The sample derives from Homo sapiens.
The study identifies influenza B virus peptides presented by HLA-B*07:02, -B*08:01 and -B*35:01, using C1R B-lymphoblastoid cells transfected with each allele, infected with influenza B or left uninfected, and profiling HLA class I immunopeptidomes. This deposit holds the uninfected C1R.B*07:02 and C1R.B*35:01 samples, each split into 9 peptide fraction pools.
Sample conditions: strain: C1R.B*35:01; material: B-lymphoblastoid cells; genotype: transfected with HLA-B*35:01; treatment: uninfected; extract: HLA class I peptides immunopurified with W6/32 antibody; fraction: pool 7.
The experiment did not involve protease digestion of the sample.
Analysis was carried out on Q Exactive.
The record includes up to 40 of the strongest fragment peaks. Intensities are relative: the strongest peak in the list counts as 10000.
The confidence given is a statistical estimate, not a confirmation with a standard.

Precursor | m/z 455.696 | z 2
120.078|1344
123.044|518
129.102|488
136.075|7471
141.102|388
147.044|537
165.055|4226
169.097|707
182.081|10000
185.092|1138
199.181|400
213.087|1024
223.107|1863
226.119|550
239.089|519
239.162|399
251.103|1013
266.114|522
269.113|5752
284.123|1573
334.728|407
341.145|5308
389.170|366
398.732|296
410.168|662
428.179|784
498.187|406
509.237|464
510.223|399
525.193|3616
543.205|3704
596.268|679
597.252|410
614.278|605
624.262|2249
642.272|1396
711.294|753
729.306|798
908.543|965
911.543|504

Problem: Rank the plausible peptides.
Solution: {"DPAGDSVSY": 0.95}

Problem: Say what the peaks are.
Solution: {"136.075": "Y immonium", "141.102": "internal PA-CO", "169.097": "internal PA", "182.081": "y1", "185.092": "a2", "213.087": "b2", "226.119": "internal PAG", "251.103": "y2-H2O", "266.114": "b3-H2O", "269.113": "y2", "284.123": "b3", "341.145": "b4", "428.179": "internal PAGDS", "525.193": "b6-H2O", "543.205": "b6", "614.278": "a7", "624.262": "b7-H2O", "642.272": "b7", "711.294": "b8-H2O", "729.306": "b8"}

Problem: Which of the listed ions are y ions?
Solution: y1 and y2.

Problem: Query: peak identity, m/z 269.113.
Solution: m/z 269.113 is y2: the last 2 residues (SY), charge 1+.

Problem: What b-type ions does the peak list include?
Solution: b2, b3, b4, b6, b7 and b8.

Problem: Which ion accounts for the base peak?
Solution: m/z 182.081 is labelled y1, which refers to the last residue (Y), charge 1+.